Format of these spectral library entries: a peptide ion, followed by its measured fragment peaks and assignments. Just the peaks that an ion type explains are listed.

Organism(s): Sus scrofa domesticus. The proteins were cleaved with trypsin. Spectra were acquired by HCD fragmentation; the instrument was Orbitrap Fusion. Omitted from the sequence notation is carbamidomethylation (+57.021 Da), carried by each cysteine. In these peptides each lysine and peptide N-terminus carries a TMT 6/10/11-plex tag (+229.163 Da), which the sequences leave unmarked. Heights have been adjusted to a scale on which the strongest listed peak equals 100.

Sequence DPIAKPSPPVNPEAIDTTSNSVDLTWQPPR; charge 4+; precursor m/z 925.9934
159.091	7	immonium W
175.118	23	y1
185.092	5	int. PS
199.107	5	int. PE-CO
202.082	3	int. SN
227.102	14	int. PE
229.118	4	int. ID
230.170	28	tag ion
255.145	4	y2-NH3
272.171	4	y2
298.139	13	int. PEA
345.196	22	b1
351.214	4	y3-H2O
352.197	9	y3-NH3
369.224	67	y3
408.224	7	int. PPVN
492.317	30	b5^2
497.282	12	y4
526.251	5	int. PEAID
555.333	4	b3
575.353	5	b7-H2O^2
584.359	32	b7^2
592.308	4	int. PSPPVN
626.371	5	b4
632.885	4	b8^2
639.438	3	int. PIAK
683.361	13	y5
730.946	37	b10^2
784.409	18	y6
787.968	100	b11^2
897.492	14	y7
901.014	21	b13^2
936.533	37	b14^2
983.626	12	b5
993.075	11	b15^2
1012.519	21	y8
1050.588	10	b16^2
1092.605	4	b17-NH3^2
1101.112	4	b17^2
1111.588	7	y9
1167.710	5	b7
1198.620	5	y10
1312.661	4	y11
Reliability: 99%

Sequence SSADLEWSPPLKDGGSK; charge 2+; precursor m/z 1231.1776
230.170	82	tag ion
317.202	15	b1
376.276	26	y1
404.234	15	b2
447.277	7	a3
475.272	10	b3
577.350	64	y4
590.298	100	b4
678.915	36	y9^2
692.378	27	y5
703.382	33	b5
722.431	10	y10^2
780.480	15	int. PPLKD
804.432	15	a6
832.424	69	b6
936.535	10	y13^2
943.010	17	b13^2
1018.503	22	b7
1049.631	10	y6
1087.523	11	b8-H2O
1105.534	22	b8
1222.673	16	precursor-NH3^2
1259.774	9	y8
1356.821	33	y9
Reliability: 99%